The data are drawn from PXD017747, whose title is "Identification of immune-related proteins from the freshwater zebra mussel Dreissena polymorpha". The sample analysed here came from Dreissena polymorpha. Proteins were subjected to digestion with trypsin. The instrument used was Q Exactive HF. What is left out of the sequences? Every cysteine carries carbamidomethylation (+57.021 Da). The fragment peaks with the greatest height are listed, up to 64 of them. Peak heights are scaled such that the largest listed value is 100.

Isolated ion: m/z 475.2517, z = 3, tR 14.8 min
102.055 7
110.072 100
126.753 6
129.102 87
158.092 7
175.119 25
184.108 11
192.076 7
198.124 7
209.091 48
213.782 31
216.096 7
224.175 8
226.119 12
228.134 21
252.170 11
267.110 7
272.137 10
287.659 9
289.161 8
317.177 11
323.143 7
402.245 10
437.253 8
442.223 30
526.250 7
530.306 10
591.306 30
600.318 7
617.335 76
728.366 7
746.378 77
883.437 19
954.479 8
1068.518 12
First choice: NKLNAHESQLNR
ID confidence: secure
Modifications: none | Molecular formula: C58H98N22O20 | Precursor mass error: +0.3 ppm | Share of listed intensity explained: 66% | Backbone bonds with an ion: 10 of 11 | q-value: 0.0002 | Source protein: Fibrinogen C-terminal domain-containing protein (DPMN_186126, A0A9D4DLQ6) | Position in protein: 93-104 | Taxon: Dreissena polymorpha | Measured neutral mass: 1422.733 Da
Labelled peaks: 102.055 (Imm-E); 110.072 (Imm-H); 158.092 (y1-17); 175.119 (y1); 216.096 (internal-SQ); 226.119 (b2-17); 228.134 (internal-LN); 267.110 (internal-HE); 272.137 (y2-17); 289.161 (y2); 402.245 (y3); 442.223 (y7^2); 526.250 (y9-17^2); 530.306 (y4); 591.306 (y10^2); 617.335 (y5); 728.366 (y6-18); 746.378 (y6); 883.437 (y7); 954.479 (y8); 1068.518 (y9)